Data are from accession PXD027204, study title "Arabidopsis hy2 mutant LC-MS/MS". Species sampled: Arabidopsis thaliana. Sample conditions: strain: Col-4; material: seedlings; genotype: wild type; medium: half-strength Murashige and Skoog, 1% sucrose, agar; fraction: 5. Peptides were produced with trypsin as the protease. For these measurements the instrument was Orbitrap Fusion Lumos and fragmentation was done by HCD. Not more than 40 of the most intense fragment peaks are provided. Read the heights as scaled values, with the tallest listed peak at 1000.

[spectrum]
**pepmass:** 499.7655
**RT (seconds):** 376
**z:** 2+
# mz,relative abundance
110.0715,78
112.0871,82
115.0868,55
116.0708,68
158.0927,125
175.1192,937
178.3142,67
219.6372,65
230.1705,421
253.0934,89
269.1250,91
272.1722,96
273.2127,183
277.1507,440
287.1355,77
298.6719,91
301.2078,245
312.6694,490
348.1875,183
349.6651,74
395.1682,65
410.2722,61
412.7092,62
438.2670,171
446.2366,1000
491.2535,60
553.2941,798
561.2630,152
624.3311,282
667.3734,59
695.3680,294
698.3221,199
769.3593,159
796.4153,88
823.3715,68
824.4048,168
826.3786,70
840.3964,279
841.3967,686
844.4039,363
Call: [TMT6plex]-AHDAAER (0.99)
Modified residues: a TMT 6/10/11-plex tag on the N-terminus; Molecular formula: C38[13C]4H68N13[15N]O14; Matched intensity: 71%; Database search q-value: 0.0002; Precursor neutral mass: 997.516 Da; Order taken from the database: none
Marked peaks: 110.0715 [Imm-H], 112.0871 [Imm-R-17], 158.0927 [y1-17], 175.1192 [y1], 230.1705 [whole tag], 253.0934 [internal HD], 273.2127 [a1], 287.1355 [y2-17], 301.2078 [b1], 312.6694 [b4(2+)], 348.1875 [b5(2+)], 349.6651 [y6(2+)], 395.1682 [internal HDAA], 410.2722 [a2], 412.7092 [b6(2+)], 438.2670 [b2], 446.2366 [y4], 491.2535 [p-17(2+)], 553.2941 [b3], 561.2630 [y5], 624.3311 [b4], 667.3734 [a5], 695.3680 [b5], 698.3221 [y6], 796.4153 [a6], 824.4048 [b6]